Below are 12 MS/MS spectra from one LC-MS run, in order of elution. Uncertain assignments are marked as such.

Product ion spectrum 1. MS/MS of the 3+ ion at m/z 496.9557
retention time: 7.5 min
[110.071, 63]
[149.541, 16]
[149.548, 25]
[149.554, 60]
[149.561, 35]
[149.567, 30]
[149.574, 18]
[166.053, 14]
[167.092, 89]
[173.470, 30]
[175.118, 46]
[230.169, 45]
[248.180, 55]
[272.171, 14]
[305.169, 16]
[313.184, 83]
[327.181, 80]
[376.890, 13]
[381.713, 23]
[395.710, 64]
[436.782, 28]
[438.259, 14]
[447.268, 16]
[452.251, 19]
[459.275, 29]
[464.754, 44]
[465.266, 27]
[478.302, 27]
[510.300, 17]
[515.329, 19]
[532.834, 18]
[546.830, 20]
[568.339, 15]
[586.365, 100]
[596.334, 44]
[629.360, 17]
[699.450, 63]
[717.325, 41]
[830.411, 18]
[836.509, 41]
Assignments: y1 = 175.118 | y5 = 515.329 | y6 = 586.365 | y7 = 699.450 | y8^2 = 447.268 | b2 = 459.275 | b3 = 596.334 | b4^2 = 395.710 | b5^2 = 452.251 | a3 = 568.339 | internal IAGA = 313.184 | imm. H = 110.071 | intact tag = 230.169
Peptide matches:
#1 (+229.16)-QTHH(+57.02)IAGAIVR (0.50)
#2 (+229.16)-QTH(+57.02)HIAGAIVR (0.25)
#3 anything else (0.25)
The doubt is over which residue is modified.

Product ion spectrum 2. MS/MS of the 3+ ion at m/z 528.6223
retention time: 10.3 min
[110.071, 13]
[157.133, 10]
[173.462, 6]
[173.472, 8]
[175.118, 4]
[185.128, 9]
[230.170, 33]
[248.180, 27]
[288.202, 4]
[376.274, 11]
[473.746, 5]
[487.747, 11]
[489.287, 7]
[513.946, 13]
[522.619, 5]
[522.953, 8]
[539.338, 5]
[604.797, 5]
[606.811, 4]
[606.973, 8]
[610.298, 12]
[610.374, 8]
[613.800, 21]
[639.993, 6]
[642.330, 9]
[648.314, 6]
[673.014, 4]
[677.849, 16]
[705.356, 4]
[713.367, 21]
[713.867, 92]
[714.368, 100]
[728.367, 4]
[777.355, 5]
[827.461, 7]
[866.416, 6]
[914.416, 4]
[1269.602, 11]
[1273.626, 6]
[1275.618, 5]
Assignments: y1 = 376.274 | y2 = 539.338 | y3 = 610.374 | y9^2 = 606.811 | y10^2 = 642.330 | b8^2 = 487.747 | b10^2 = 604.797 | p-H2O^3 = 522.619 | imm. H = 110.071 | intact tag = 230.170 | p-H2O^3+i = 522.953
Peptide matches:
#1 (+229.16)-AAATAAHEAYK(+229.16) + a sodium ion in place of a proton (+21.982 Da) (site open) (0.40)
#2 anything else (0.60)

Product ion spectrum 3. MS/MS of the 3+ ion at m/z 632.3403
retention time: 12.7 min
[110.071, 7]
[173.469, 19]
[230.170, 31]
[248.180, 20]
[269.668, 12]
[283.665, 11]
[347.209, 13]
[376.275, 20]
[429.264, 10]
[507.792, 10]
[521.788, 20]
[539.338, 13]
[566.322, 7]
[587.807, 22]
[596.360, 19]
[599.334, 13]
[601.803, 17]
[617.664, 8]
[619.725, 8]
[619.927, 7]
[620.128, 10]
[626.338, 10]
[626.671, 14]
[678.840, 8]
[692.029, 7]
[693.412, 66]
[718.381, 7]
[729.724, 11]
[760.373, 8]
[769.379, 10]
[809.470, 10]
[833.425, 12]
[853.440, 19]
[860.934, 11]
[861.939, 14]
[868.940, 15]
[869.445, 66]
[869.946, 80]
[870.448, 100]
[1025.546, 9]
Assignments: y1 = 376.275 | y2 = 539.338 | y3 = 596.360 | y4 = 693.412 | y4^2 = 347.209 | y5 = 853.440 | y10^2 = 718.381 | b7^2 = 521.788 | b8^2 = 601.803 | b10^2 = 678.840 | b11^2 = 760.373 | b3-NH3 = 599.334 | b5-NH3 = 809.470 | b7-NH3 = 1025.546 | p-H2O^3 = 626.338 | p-NH3^3 = 626.671 | intact tag = 230.170
Peptide matches:
#1 (+229.16)-TERPLSEC(+57.02)PGYK(+229.16) (0.99)
Formula: C77[13C]8H137N19[15N]2O25S | Species: Chaetomium thermophilum

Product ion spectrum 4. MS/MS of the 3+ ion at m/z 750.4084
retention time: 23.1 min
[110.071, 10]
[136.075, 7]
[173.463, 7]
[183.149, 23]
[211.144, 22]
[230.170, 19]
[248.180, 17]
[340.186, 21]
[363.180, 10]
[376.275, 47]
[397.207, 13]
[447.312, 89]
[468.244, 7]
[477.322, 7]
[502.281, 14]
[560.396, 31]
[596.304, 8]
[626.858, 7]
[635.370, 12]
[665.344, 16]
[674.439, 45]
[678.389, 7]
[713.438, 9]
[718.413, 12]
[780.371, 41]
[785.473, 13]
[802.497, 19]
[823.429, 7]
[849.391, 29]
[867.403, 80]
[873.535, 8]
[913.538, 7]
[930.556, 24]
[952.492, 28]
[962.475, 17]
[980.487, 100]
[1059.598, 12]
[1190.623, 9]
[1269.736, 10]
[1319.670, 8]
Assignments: y1 = 376.275 | y2 = 447.312 | y3 = 560.396 | y4 = 674.439 | y5 = 802.497 | y6 = 873.535 | y7 = 930.556 | y8 = 1059.598 | y10 = 1269.736 | y10^2 = 635.370 | b3 = 502.281 | b4 = 665.344 | b5 = 780.371 | b6 = 867.403 | b7 = 980.487 | b9 = 1190.623 | b10 = 1319.670 | y5-NH3 = 785.473 | y10-NH3^2 = 626.858 | b6-H2O = 849.391 | b7-H2O = 962.475 | a7 = 952.492 | internal IP-CO = 183.149 | internal IP = 211.144 | internal PLE = 340.186 | internal PLEG = 397.207 | internal PLEGA = 468.244 | internal PLEGAQ = 596.304 | imm. Y = 136.075 | intact tag = 230.170
Peptide matches:
#1 (+229.16)-ASNYN(+0.98)SIPLEGAQNLAK(+229.16) (0.99)
Formula: C93[13C]8H163N23[15N]2O32 | Species: Chaetomium thermophilum

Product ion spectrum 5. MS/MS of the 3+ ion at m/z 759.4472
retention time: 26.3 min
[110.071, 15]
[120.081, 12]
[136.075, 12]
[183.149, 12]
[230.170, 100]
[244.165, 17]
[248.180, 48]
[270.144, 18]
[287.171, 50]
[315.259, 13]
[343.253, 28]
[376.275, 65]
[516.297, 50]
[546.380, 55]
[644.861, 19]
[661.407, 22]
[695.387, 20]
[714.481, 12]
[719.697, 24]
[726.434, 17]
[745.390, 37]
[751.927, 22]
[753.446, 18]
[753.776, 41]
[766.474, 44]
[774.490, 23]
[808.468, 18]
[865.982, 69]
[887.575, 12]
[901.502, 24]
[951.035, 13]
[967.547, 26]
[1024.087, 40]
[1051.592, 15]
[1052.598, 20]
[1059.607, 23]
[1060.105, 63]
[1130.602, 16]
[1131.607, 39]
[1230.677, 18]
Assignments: y1 = 376.275 | y3 = 546.380 | y4 = 661.407 | y5 = 774.490 | y6 = 887.575 | y9^2 = 766.474 | y13^2 = 967.547 | b1 = 343.253 | b5 = 745.390 | b7^2 = 644.861 | b8^2 = 695.387 | b9^2 = 751.927 | b10^2 = 808.468 | b11^2 = 865.982 | b12^2 = 901.502 | b13^2 = 951.035 | a1 = 315.259 | p-H2O^3 = 753.446 | p-NH3^3 = 753.776 | intact tag = 230.170
Peptide matches:
#1 (+229.16)-ISAEDK(+229.16)E(+57.02)TILDAVK(+229.16) (0.75)
#2 anything else (0.25)

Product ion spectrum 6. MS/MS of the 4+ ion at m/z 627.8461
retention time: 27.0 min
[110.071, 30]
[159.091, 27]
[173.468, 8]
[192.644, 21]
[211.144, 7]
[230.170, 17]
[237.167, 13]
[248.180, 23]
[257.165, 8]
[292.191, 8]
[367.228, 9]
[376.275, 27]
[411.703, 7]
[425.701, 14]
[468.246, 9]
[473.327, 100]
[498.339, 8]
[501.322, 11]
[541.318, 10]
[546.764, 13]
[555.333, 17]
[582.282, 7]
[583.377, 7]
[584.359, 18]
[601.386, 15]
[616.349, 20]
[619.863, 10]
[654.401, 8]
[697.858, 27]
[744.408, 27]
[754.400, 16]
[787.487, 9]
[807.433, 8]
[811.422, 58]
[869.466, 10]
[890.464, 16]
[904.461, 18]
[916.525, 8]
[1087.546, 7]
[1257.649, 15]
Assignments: y1 = 376.275 | y2 = 473.327 | y2^2 = 237.167 | y3 = 601.386 | b3 = 501.322 | b4 = 616.349 | b5 = 744.408 | b8 = 1087.546 | b10 = 1257.649 | b11^2 = 697.858 | b12^2 = 754.400 | b13^2 = 811.422 | b14^2 = 904.461 | y3-H2O = 583.377 | y3-NH3 = 584.359 | imm. H = 110.071 | imm. W = 159.091 | intact tag = 230.170
Peptide matches:
#1 (+229.16)-GTIDQVDEVAHINWVQPK(+229.16) picked at isotope +1 (0.99)
Formula: C107[13C]8H181N27[15N]2O33 | Species: Chaetomium thermophilum

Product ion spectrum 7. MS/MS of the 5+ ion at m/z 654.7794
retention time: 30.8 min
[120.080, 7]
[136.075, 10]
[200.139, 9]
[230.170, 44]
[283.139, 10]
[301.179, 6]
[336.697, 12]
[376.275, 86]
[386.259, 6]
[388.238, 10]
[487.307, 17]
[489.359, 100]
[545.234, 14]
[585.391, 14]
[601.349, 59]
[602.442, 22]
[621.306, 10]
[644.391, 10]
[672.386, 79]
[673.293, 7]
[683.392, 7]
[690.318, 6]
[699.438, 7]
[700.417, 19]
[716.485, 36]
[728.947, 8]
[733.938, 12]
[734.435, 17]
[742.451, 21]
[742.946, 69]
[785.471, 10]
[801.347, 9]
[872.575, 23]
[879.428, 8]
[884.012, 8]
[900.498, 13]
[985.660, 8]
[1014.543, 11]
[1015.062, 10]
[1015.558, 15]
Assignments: y1 = 376.275 | y2 = 489.359 | y3 = 602.442 | y4 = 716.485 | y6 = 872.575 | y7 = 985.660 | b2 = 388.238 | b3 = 487.307 | b4 = 601.349 | b5 = 672.386 | b6 = 785.471 | b7 = 900.498 | b8 = 1014.543 | b10^2 = 742.946 | b13^2 = 884.012 | b15^2 = 1015.062 | b10-H2O^2 = 733.938 | b10-NH3^2 = 734.435 | a5 = 644.391 | internal PAN = 283.139 | internal PANFD = 545.234 | internal NLK(+229.16) = 585.391 | internal PANFDQ = 673.293 | internal N(+0.98)NLK(+229.16) = 700.417 | imm. F = 120.080 | intact tag = 230.170 | b15^2+i = 1015.558
Peptide matches:
#1 (+229.16)-ASVNALN(+0.98)NLK(+229.16)PANFDQQLGVNIIK(+229.16) (0.95)
Formula: C138[13C]12H248N35[15N]3O42 | Species: Chaetomium thermophilum

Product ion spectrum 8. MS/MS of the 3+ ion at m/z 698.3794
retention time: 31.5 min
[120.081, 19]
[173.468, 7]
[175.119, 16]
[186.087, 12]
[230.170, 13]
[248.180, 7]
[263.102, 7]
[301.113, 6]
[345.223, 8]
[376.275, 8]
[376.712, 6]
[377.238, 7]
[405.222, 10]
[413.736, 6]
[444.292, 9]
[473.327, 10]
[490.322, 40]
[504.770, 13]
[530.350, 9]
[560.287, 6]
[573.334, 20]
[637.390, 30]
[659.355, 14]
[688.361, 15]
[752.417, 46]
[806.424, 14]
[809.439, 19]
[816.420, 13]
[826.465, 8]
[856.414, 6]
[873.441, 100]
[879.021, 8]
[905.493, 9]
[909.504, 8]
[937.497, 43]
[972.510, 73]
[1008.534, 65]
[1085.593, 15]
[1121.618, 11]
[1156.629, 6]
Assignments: y1 = 175.119 | y3 = 345.223 | y4 = 444.292 | y5 = 573.334 | y6 = 688.361 | y7 = 816.420 | y8 = 873.441 | y9 = 972.510 | y10 = 1085.593 | y11 = 1156.629 | b1 = 377.238 | b2 = 490.322 | b3 = 637.390 | b4 = 752.417 | b5 = 809.439 | b6 = 937.497 | b7 = 1008.534 | b8 = 1121.618 | y8-NH3 = 856.414 | a6 = 909.504 | internal GQ = 186.087 | internal FD = 263.102 | internal DGQ = 301.113 | imm. F = 120.081 | intact tag = 230.170
Peptide matches:
#1 (+229.16)-FIFDGQAIVGQDEVAVR (0.99)
Formula: C92[13C]4H150N23[15N]O28 | Species: Chaetomium thermophilum

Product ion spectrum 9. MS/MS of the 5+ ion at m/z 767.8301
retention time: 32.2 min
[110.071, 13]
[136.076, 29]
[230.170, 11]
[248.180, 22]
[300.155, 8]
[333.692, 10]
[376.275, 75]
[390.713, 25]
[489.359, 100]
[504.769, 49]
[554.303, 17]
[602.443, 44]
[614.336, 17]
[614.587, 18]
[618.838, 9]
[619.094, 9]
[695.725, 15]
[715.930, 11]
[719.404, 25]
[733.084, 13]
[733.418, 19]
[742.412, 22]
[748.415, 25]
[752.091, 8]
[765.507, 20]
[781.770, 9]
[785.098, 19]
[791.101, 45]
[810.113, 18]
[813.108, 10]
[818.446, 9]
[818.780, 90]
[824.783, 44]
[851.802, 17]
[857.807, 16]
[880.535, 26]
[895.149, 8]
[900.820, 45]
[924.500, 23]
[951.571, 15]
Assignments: y1 = 376.275 | y2 = 489.359 | y3 = 602.443 | y4 = 765.507 | y5 = 880.535 | y6 = 951.571 | b18^3 = 695.725 | b19^3 = 719.404 | b20^3 = 748.415 | b21^3 = 791.101 | b22^3 = 824.783 | b23^3 = 857.807 | b24^3 = 900.820 | b25^3 = 924.500 | imm. H = 110.071 | imm. Y = 136.076 | intact tag = 230.170
Peptide matches:
#1 TK(+229.16)QAILIGHHGENTIAGNASQTVEALADYLIK(+229.16) (0.90)
Formula: C164[13C]8H282N44[15N]2O52 | Species: Chaetomium thermophilum

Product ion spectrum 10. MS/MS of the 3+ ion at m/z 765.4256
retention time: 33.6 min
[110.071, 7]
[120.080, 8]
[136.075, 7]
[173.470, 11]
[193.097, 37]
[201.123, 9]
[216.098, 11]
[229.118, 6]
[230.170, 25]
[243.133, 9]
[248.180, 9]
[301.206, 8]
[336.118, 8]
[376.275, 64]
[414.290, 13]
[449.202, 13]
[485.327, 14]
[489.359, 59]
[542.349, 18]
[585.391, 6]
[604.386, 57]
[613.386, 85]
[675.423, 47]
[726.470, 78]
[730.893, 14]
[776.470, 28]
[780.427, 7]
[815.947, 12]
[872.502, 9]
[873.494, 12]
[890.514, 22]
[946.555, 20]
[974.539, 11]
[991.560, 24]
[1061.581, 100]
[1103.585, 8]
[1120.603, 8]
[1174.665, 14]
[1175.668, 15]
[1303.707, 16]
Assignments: y1 = 376.275 | y2 = 489.359 | y3 = 604.386 | y4 = 675.423 | y5 = 776.470 | y6 = 890.514 | y7 = 991.560 | y8 = 1120.603 | b1 = 301.206 | b2 = 414.290 | b3 = 485.327 | b4 = 542.349 | b5 = 613.386 | b6 = 726.470 | b8 = 1061.581 | b9 = 1174.665 | b10 = 1303.707 | y6-H2O = 872.502 | y6-NH3 = 873.494 | y7-NH3 = 974.539 | y8-NH3 = 1103.585 | a5 = 585.391 | internal DL-CO = 201.123 | internal TN = 216.098 | internal DL = 229.118 | internal LE = 243.133 | internal YD(+57.02) = 336.118 | internal LYD(+57.02) = 449.202 | imm. Y = 136.075 | intact tag = 230.170 | b9+i = 1175.668
Peptide matches:
#1 (+229.16)-AIAGALYD(+57.02)LETNTADLK(+229.16) (0.40)
#2 anything else (0.60)

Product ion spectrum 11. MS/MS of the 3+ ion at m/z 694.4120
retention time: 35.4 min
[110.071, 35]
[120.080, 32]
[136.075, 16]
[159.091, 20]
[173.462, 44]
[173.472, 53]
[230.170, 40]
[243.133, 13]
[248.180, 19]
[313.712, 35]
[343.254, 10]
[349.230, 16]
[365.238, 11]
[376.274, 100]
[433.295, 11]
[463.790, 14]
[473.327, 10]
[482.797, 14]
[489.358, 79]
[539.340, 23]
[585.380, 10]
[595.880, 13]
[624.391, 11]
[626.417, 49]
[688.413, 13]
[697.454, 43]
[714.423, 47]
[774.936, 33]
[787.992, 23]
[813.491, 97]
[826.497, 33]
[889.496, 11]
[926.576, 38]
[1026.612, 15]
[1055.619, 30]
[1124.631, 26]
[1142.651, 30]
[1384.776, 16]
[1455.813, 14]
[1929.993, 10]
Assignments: y1 = 376.274 | y2 = 489.358 | y3 = 626.417 | y3^2 = 313.712 | y4 = 697.454 | y4^2 = 349.230 | y5 = 826.497 | y7 = 1026.612 | b1 = 343.254 | b3 = 585.380 | b4 = 714.423 | b5 = 813.491 | b6 = 926.576 | b7 = 1055.619 | b8 = 1142.651 | b10 = 1384.776 | b11 = 1455.813 | b8-H2O = 1124.631 | p-H2O^3 = 688.413 | internal EL = 243.133 | imm. H = 110.071 | intact tag = 230.170
Peptide matches:
#1 (+229.16)-IELEVLESLQ(+0.98)AHLK(+229.16) (0.99)
Formula: C89[13C]8H163N19[15N]2O28 | Species: Chaetomium thermophilum

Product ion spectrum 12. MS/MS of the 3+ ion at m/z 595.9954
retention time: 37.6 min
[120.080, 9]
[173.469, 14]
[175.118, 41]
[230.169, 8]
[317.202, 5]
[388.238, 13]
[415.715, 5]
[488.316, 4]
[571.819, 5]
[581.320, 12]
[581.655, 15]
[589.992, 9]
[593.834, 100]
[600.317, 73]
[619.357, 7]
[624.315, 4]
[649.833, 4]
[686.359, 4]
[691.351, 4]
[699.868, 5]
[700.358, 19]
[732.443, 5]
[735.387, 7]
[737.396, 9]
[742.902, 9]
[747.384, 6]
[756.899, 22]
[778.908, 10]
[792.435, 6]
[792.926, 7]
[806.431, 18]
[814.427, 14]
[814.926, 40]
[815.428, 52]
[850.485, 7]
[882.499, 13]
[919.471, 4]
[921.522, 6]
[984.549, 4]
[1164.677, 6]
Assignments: none made
Peptide matches: unknown

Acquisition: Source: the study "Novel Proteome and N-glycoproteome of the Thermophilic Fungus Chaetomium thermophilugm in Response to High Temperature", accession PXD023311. Sample origin: Thermochaetoides thermophila. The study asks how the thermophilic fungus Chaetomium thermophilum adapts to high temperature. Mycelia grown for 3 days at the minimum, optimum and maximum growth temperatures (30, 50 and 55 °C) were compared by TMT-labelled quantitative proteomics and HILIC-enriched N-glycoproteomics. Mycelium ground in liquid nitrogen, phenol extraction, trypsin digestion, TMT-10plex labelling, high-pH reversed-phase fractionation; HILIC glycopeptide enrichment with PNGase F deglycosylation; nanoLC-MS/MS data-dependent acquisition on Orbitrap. Conditions of this sample: strain: CGMCC 3.17990; material: mycelium; medium: CCM medium; time: 3 days growth; temperature: 30, 50 and 55 °C mixed in one TMT set; fraction: 18. Enzymatic digestion was performed using trypsin. Fragmentation by HCD; spectra measured on Q Exactive Plus.